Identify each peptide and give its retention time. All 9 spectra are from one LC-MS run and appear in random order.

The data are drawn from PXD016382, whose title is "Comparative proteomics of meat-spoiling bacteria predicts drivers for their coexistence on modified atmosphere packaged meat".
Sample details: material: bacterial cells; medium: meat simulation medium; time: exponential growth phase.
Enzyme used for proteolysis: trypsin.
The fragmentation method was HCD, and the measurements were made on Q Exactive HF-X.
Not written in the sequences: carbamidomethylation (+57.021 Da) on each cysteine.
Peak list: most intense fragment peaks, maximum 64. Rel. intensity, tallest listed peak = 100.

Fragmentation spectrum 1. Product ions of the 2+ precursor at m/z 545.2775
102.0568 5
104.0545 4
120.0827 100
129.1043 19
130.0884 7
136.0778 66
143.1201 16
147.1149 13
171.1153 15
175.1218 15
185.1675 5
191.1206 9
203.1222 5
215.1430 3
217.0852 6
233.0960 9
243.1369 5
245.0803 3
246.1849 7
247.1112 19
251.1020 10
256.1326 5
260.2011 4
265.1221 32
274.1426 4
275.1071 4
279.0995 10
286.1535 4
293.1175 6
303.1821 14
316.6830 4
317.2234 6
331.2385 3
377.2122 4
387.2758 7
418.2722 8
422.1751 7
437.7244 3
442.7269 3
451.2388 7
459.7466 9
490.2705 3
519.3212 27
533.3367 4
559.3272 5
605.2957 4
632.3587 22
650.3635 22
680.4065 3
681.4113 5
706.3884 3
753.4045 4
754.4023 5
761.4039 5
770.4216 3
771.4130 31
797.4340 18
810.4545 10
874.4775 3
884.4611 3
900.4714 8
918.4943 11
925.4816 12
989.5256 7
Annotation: a1 102.0568 | immonium M 104.0545 | immonium F 120.0827 | y1-H2O 129.1043 | y1-NH3 130.0884 | immonium Y 136.0778 | int AV-CO 143.1201 | y1 147.1149 | int AV 171.1153 | y2 246.1849 | int TTA-H2O 256.1326 | a2 265.1221 | int TTA 274.1426 | b2-H2O 275.1071 | b2 293.1175 | y6-H2O^2 316.6830 | y3 317.2234 | y4 418.2722 | b3-H2O 422.1751 | y5 519.3212 | y6-H2O 632.3587 | y6 650.3635 | y7 797.4340
Peptide candidates:
#1 EYFMTTAVK: 99%
Retention time: 42.8 min

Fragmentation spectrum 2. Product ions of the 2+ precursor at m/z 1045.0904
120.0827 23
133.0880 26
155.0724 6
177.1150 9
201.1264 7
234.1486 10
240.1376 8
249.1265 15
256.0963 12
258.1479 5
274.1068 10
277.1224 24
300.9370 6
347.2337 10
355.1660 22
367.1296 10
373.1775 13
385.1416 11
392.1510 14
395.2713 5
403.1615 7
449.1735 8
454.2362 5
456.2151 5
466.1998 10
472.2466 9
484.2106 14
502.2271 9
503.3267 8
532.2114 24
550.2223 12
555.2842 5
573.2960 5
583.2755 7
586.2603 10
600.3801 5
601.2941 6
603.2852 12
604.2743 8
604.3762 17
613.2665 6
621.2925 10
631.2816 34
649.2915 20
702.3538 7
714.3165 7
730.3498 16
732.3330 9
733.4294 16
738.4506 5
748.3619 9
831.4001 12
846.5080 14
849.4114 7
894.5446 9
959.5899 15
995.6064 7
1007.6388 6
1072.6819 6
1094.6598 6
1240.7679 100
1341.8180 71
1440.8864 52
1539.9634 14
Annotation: immonium F 120.0827 | int TV 201.1264 | y2 234.1486 | int GTV-H2O 240.1376 | a2 249.1265 | int DGT-H2O 256.0963 | int GTV 258.1479 | int DGT 274.1068 | b2 277.1224 | y3 347.2337 | int DGTV 373.1775 | b3 392.1510 | int PALL 395.2713 | b4 449.1735 | y5 503.3267 | b5-H2O 532.2114 | b5 550.2223 | y6 604.3762 | a6 621.2925 | b6-H2O 631.2816 | b6 649.2915 | b7-H2O 730.3498 | b7 748.3619 | b8-H2O 831.4001 | y8 846.5080 | b8 849.4114 | y9 959.5899 | y10 1072.6819 | y12 1240.7679 | y13 1341.8180 | y14 1440.8864 | y15 1539.9634
Peptide candidates:
#1 FEDGTVVTPALLIETGVISK: 99%
Retention time: 64.4 min

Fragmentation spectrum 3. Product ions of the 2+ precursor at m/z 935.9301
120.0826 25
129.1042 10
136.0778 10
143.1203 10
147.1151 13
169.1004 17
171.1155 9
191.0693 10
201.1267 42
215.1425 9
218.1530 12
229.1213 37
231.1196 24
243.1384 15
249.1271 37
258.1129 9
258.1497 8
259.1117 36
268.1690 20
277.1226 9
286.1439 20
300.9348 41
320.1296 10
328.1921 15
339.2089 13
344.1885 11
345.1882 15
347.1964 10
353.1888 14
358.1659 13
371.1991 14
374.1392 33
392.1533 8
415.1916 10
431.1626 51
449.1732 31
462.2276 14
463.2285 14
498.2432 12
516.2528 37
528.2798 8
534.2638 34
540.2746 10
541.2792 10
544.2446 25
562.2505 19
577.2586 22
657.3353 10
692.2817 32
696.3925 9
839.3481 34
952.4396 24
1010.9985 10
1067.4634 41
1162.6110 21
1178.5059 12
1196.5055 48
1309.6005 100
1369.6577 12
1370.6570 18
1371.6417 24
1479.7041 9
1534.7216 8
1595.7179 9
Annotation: immonium F 120.0826 | y1-H2O 129.1042 | int GI-CO 143.1203 | y1 147.1151 | int GI 171.1155 | y2-NH3 201.1267 | int LE-CO 215.1425 | y2 218.1530 | int DL 229.1213 | int LE 243.1384 | a2 249.1271 | b2-H2O 259.1117 | b2 277.1226 | int DGI 286.1439 | int FDG 320.1296 | y3 347.1964 | int LED 358.1659 | b3-H2O 374.1392 | b3 392.1533 | b4-H2O 431.1626 | b4 449.1732 | y4 462.2276 | a5 534.2638 | b5-H2O 544.2446 | b5 562.2505 | y5 577.2586 | b6-H2O 657.3353 | y6 692.2817 | y7 839.3481 | y8 952.4396 | y9 1067.4634 | y10-H2O 1178.5059 | y10 1196.5055 | y11 1309.6005 | y13 1479.7041
Peptide candidates:
#1 EFDGILEDLFDDDEAK: 99%
Retention time: 66.1 min

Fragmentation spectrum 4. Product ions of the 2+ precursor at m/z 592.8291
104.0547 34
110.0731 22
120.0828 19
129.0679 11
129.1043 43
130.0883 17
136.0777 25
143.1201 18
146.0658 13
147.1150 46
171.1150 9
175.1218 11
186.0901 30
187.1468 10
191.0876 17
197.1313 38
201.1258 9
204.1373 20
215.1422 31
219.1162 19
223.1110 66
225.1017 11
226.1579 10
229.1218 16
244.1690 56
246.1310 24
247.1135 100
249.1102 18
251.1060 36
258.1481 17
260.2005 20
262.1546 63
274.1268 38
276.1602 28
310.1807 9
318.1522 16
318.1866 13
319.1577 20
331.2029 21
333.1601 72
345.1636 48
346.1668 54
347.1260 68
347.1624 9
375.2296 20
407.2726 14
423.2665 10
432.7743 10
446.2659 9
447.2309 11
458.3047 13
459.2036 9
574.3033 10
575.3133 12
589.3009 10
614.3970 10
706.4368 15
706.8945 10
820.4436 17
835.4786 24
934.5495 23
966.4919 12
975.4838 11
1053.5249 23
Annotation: immonium F 120.0828 | y1-H2O 129.1043 | y1-NH3 130.0883 | immonium Y 136.0777 | y1 147.1150 | a2 223.1110 | b2 251.1060 | y6 706.4368 | y7 835.4786 | y8 934.5495
Peptide candidates:
#1 SYVEFLNGKK: 99%
Retention time: 40.7 min

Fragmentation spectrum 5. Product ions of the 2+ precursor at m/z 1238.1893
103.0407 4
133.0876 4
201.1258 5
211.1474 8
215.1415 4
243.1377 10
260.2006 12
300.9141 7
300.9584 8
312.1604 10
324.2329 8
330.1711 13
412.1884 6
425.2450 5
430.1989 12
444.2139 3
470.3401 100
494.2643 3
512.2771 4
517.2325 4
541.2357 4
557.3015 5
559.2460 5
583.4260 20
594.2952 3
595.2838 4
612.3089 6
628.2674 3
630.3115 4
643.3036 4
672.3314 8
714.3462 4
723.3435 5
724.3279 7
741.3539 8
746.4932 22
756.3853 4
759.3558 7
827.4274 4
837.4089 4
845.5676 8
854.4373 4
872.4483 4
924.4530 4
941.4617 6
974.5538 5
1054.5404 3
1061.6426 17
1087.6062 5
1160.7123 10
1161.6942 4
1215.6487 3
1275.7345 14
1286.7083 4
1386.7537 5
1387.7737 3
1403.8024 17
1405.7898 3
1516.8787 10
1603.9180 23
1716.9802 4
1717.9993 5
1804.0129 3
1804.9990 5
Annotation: int SL 201.1258 | int LP 211.1474 | a2 215.1415 | b2 243.1377 | y2 260.2006 | b3-H2O 312.1604 | int LPL 324.2329 | b3 330.1711 | b4-H2O 425.2450 | int SLND 430.1989 | int ESLN 444.2139 | y4 470.3401 | b5 557.3015 | y5 583.4260 | b6 672.3314 | b7-H2O 741.3539 | y6 746.4932 | b7 759.3558 | y7 845.5676 | b8-H2O 854.4373 | b8 872.4483 | b9-H2O 941.4617 | y9 1061.6426 | y10 1160.7123 | y11 1275.7345 | y12-NH3 1386.7537 | y12 1403.8024 | y13 1516.8787 | y14 1603.9180
Peptide candidates:
#1 IESLNDSLSLQDVSEVYLPLIK: 99%
Retention time: 66.9 min

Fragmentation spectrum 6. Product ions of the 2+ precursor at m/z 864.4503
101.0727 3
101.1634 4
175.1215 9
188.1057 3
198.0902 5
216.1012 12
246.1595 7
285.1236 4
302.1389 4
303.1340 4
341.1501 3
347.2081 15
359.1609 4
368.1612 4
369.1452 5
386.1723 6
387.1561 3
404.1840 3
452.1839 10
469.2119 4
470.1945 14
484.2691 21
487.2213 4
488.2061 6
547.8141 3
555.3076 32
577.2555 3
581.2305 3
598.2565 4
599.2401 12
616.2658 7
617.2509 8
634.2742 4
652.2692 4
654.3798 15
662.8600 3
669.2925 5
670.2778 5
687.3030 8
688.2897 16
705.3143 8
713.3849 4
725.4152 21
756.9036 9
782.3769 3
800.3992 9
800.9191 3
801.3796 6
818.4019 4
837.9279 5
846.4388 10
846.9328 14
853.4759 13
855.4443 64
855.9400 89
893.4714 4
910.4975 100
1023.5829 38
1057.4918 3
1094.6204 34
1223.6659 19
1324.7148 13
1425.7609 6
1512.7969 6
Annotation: a1 101.0727 | y1 175.1215 | a2 188.1057 | b2-H2O 198.0902 | b2 216.1012 | y2 246.1595 | b3-H2O 285.1236 | int TEA 302.1389 | b3 303.1340 | y3 347.2081 | b4-H2O 386.1723 | b4-NH3 387.1561 | b4 404.1840 | y4 484.2691 | b5-H2O 487.2213 | b5-NH3 488.2061 | y11^2 547.8141 | y5 555.3076 | b6-H2O 616.2658 | b6-NH3 617.2509 | b6 634.2742 | y6 654.3798 | y13^2 662.8600 | b7-H2O 687.3030 | b7-NH3 688.2897 | b7 705.3143 | y14^2 713.3849 | y7 725.4152 | y15^2 756.9036 | b8-NH3 801.3796 | b8 818.4019 | y8 853.4759 | p-H2O^2 855.4443 | p-NH3^2 855.9400 | y9-NH3 893.4714 | y9 910.4975 | y10 1023.5829 | b11-NH3 1057.4918 | y11 1094.6204 | y12 1223.6659 | y13 1324.7148 | y14 1425.7609 | y15 1512.7969
Peptide candidates:
#1 QSSTTEAIGQAVAHTAR: 99%
Retention time: 38.8 min

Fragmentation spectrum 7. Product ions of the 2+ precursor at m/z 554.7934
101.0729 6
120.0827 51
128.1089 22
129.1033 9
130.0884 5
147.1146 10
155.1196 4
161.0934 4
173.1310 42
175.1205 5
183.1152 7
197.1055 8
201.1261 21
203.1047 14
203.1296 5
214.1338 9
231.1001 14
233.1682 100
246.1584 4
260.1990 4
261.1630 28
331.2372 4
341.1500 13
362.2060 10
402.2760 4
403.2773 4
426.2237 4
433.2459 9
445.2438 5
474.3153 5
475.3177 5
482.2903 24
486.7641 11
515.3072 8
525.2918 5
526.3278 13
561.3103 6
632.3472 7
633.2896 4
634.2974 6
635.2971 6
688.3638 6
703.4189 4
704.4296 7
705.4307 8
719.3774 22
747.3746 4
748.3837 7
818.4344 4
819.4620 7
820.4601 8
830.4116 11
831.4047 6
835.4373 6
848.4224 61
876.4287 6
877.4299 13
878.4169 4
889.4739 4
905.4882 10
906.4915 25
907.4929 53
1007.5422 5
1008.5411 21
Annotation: immonium Q 101.0729 | immonium F 120.0827 | y1-H2O 129.1033 | y1-NH3 130.0884 | y1 147.1146 | a2 233.1682 | b2 261.1630 | y3 362.2060 | y4 433.2459 | y5 561.3103 | y6 632.3472 | y7 719.3774 | b7 747.3746 | b8-H2O 830.4116 | b8-NH3 831.4047 | b8 848.4224
Peptide candidates:
#1 FIESAQATNK: 99%
Retention time: 28.4 min

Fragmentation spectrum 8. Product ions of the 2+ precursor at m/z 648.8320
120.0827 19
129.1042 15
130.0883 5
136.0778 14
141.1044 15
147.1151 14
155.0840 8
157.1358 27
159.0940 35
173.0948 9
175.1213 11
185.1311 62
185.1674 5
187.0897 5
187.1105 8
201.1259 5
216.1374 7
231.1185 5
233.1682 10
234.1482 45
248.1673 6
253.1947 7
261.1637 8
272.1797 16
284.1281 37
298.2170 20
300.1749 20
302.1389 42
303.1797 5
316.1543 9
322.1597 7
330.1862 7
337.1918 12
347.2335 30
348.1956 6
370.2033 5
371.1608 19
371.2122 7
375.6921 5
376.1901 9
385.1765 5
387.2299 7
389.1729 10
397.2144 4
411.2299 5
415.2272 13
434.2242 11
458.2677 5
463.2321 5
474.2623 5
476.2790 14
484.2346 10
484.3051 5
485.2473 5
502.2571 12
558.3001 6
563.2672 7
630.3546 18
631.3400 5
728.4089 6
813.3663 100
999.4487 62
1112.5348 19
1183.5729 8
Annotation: immonium Y 136.0778 | a2 157.1358 | immonium W 159.0940 | y1 175.1213 | b2 185.1311 | int LW-CO 272.1797 | b3 298.2170 | int LW 300.1749 | y2 303.1797 | int ALW 371.2122 | y3 434.2242 | y4 563.2672 | y6 813.3663 | y7 999.4487 | y8 1112.5348 | y9 1183.5729
Peptide candidates:
#1 LALWYSEMQR: 99%
Retention time: 52.3 min

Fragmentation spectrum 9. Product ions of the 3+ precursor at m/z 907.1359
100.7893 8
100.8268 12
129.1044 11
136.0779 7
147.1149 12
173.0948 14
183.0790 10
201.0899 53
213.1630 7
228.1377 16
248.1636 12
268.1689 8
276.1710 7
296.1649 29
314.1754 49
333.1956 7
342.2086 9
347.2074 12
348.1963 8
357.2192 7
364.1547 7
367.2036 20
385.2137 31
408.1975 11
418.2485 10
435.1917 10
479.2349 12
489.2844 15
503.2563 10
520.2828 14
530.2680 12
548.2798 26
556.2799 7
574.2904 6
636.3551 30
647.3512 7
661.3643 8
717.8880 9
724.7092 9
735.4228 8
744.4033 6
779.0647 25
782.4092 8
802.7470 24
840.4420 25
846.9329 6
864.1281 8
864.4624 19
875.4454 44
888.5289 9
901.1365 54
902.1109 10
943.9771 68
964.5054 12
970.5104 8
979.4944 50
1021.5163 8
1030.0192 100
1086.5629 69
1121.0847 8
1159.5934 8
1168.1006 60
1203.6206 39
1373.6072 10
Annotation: y1-H2O 129.1044 | immonium Y 136.0779 | y1 147.1149 | a2 173.0948 | b2-H2O 183.0790 | b2 201.0899 | y2 248.1636 | b3-H2O 296.1649 | b3 314.1754 | int LAY 348.1963 | a4 357.2192 | b4-H2O 367.2036 | b4 385.2137 | y3 408.1975 | y4 479.2349 | a5 520.2828 | b5-H2O 530.2680 | b5 548.2798 | b6 661.3643 | y12^2 717.8880 | b7-H2O 744.4033 | y13^2 782.4092 | y21^3 802.7470 | y22^3 840.4420 | y14^2 846.9329 | y15^2 875.4454 | p-H2O^3 901.1365 | y16^2 943.9771 | y8 964.5054 | b9 970.5104 | y17^2 979.4944 | y18^2 1030.0192 | y19^2 1086.5629 | b20^2 1121.0847 | y20^2 1168.1006 | y21^2 1203.6206
Peptide candidates:
#1 EALAYLTAHGEEVTNRPFLQACTK: 99%
Retention time: 48.3 min